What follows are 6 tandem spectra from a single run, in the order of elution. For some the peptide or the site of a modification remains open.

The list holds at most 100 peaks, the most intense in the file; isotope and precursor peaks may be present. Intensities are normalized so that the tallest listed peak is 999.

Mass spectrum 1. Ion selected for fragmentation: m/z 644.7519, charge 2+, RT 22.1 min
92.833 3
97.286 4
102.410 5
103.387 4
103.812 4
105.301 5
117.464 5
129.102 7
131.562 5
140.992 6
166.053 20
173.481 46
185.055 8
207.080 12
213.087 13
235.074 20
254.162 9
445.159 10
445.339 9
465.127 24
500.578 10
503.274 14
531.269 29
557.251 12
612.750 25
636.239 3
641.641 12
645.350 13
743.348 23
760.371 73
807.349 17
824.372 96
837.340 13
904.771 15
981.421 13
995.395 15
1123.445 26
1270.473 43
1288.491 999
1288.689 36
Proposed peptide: no confident match
Precursor neutral mass: 1287.489 Da

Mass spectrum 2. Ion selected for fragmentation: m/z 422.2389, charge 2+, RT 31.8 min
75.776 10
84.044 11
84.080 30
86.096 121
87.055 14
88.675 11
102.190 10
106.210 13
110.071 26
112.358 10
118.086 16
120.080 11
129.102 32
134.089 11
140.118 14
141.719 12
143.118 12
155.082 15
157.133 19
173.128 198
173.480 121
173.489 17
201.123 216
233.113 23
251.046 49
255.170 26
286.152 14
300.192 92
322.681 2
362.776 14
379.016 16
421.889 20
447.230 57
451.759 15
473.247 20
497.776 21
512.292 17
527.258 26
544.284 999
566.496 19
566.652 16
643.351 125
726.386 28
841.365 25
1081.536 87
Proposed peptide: unknown
Precursor neutral mass: 842.463 Da

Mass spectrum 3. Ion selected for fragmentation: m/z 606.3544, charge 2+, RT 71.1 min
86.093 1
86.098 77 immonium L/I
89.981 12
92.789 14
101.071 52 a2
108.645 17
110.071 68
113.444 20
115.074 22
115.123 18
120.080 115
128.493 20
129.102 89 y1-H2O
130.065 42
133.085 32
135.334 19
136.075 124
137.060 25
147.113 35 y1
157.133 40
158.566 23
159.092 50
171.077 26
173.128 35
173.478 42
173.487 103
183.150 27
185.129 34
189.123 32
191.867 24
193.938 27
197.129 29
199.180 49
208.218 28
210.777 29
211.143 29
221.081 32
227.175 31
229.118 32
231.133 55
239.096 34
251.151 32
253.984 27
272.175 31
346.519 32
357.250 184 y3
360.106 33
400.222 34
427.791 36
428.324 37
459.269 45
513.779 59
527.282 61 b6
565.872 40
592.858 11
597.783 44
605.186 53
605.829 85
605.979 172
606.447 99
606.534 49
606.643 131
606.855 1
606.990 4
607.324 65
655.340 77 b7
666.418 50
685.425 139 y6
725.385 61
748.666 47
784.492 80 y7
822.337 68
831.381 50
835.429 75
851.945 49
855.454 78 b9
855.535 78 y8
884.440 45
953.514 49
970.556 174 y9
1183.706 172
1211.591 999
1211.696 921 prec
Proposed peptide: GALDAVQSLPLK (very strong)
PTMs: none
Backbone bonds with an ion: 7 of 11
Precursor neutral mass: 1210.694 Da

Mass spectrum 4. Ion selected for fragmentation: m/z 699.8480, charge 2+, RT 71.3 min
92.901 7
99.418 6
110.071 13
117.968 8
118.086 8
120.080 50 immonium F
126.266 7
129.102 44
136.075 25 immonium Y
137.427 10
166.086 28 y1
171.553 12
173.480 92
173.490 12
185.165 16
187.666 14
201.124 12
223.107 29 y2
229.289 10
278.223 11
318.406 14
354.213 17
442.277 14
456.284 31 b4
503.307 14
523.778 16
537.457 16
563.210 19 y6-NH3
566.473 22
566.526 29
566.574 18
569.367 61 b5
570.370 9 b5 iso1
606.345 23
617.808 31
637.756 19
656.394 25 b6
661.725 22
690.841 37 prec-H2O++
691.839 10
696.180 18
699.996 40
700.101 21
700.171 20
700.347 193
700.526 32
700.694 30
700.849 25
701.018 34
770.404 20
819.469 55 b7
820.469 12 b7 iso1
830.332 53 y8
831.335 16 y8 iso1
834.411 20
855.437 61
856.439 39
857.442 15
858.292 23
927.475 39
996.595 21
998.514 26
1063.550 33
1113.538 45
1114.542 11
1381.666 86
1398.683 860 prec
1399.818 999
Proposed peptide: KLVDISYGGENGF (strong)
PTMs: none
Backbone bonds with an ion: 6 of 12
Precursor neutral mass: 1397.681 Da

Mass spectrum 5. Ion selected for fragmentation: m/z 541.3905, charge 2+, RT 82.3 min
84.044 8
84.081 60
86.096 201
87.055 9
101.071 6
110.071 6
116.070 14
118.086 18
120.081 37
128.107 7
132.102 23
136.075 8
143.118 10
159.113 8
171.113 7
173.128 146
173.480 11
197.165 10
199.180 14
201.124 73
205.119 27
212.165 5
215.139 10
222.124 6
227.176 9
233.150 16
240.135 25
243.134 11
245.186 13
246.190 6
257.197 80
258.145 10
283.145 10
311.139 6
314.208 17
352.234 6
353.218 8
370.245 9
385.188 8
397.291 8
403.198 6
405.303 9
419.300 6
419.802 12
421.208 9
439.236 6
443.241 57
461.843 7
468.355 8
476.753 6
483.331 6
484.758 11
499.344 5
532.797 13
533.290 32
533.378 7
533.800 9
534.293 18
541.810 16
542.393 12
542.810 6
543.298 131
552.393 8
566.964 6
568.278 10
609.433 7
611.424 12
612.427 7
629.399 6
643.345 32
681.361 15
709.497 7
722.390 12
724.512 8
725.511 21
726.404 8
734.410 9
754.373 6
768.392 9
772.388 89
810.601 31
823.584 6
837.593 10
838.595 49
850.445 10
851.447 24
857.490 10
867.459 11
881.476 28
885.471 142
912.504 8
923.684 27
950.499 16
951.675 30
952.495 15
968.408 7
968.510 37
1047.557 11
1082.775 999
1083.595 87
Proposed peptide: unassigned
Precursor neutral mass: 1080.766 Da

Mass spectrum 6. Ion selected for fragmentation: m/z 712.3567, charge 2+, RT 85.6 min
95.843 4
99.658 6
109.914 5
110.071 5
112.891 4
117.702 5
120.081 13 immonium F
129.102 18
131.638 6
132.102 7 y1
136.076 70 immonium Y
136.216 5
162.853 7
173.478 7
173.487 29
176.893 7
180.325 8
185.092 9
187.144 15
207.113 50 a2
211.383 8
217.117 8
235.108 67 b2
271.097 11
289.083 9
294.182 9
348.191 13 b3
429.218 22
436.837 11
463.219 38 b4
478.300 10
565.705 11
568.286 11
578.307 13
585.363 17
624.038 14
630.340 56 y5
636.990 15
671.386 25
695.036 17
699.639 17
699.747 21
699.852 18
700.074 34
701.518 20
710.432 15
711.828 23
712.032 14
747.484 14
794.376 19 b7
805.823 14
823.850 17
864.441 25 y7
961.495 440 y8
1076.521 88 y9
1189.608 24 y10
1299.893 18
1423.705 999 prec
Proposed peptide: YALDPSFPRMNL (strong)
PTMs: none
Backbone bonds with an ion: 6 of 11
Precursor neutral mass: 1422.699 Da

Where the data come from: Origin (species): Homo sapiens. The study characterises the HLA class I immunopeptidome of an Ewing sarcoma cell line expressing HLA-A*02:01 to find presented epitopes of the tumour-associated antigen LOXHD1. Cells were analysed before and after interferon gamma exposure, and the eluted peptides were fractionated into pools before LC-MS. Sample details: run type: fraction series; strain: SK-N-MC expressing HLA-A*02:01; material: cells; health: Ewing sarcoma; treatment: untreated; extract: HLA class I peptides (bb7.2 immunoprecipitation); fraction: 2. Protease digestion: not performed. The peptides were measured on Orbitrap Fusion.